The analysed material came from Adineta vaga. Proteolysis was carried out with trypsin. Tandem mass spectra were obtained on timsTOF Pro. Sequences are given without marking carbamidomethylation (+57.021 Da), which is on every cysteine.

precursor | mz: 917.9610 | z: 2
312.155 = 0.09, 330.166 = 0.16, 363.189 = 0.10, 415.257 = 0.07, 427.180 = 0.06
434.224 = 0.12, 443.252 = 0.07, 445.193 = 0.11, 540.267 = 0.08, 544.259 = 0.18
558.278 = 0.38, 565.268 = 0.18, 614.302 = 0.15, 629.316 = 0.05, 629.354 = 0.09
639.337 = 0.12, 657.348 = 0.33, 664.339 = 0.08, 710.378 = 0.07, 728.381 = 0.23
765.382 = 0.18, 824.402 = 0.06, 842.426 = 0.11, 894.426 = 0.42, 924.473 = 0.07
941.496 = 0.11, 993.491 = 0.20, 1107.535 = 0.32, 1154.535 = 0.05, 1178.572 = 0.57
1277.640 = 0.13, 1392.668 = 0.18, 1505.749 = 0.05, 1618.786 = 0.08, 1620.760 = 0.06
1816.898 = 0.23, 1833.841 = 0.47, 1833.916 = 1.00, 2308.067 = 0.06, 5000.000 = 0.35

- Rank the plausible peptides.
  LTDLDVANVETVMASEK, firm, 99%

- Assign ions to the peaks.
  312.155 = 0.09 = b3-18, 330.166 = 0.16 = b3, 363.189 = 0.10 = y3, 415.257 = 0.07 = a4, 427.180 = 0.06 = unknown
434.224 = 0.12 = y4, 443.252 = 0.07 = b4, 445.193 = 0.11 = int TDLD, 540.267 = 0.08 = b5-18, 544.259 = 0.18 = unknown
558.278 = 0.38 = b5, 565.268 = 0.18 = y5, 614.302 = 0.15 = unknown, 629.316 = 0.05 = unknown, 629.354 = 0.09 = a6
639.337 = 0.12 = unknown, 657.348 = 0.33 = b6, 664.339 = 0.08 = y6, 710.378 = 0.07 = b7-18, 728.381 = 0.23 = b7
765.382 = 0.18 = y7, 824.402 = 0.06 = unknown, 842.426 = 0.11 = b8, 894.426 = 0.42 = y8, 924.473 = 0.07 = b9-17
941.496 = 0.11 = b9, 993.491 = 0.20 = y9, 1107.535 = 0.32 = y10, 1154.535 = 0.05 = unknown, 1178.572 = 0.57 = y11
1277.640 = 0.13 = y12, 1392.668 = 0.18 = y13, 1505.749 = 0.05 = y14, 1618.786 = 0.08 = unknown, 1620.760 = 0.06 = y15
1816.898 = 0.23 = unknown, 1833.841 = 0.47 = unknown, 1833.916 = 1.00 = unknown, 2308.067 = 0.06 = unknown, 5000.000 = 0.35 = unknown

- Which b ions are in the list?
  b3, b4, b5, b6, b7, b8 and b9.

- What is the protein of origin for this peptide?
  Exocyst complex component Sec3 C-terminal domain-containing protein (EDS130_LOCUS30162, A0A815WEZ0, Adineta ricciae), residues 41 to 57 (shared; other genes: 9).

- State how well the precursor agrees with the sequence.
  Using the theoretical m/z of 917.9588, one obtains an error of +2.4 ppm.